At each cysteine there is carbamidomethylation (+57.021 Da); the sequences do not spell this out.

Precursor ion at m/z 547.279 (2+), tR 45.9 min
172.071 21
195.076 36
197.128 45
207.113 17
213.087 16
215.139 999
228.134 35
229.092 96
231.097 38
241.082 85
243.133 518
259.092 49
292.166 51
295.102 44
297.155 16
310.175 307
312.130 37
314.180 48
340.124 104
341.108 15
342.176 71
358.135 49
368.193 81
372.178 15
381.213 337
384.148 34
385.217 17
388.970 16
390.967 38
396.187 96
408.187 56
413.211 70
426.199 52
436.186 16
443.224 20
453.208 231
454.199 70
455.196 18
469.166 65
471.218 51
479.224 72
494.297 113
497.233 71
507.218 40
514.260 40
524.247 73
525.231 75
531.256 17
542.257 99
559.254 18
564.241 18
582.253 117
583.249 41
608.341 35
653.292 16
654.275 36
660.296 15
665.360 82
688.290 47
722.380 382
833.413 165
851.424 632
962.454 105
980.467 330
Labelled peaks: y2+ +YK at 310.175, y3+ +A at 381.213, y4+ +L at 494.297, y5+ +N at 608.341, y6+ +G at 665.360, y7+ +G at 722.380, y8+ +E at 851.424, y9+ +E at 980.467, b2+ +LE at 243.133, b3+ +E at 372.178, y2-H2O+ at 292.166, y8-H2O+ at 833.413, y9-H2O+ at 962.454, b6-H2O+ at 582.253, a2+ at 215.139, int. GN at 172.071, int. NL at 228.134, int. GGN at 229.092, int. EE-CO at 231.097, int. EE-H2O at 241.082, int. EE at 259.092, int. GGNL at 342.176, int. EGGN at 358.135
Candidates: {"LEEGGNLAYK": 0.99}
Formula: C48H76N12O17
Measured neutral mass: 1092.543 Da

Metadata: Digestion enzyme: trypsin. The peptides were measured on Q Exactive.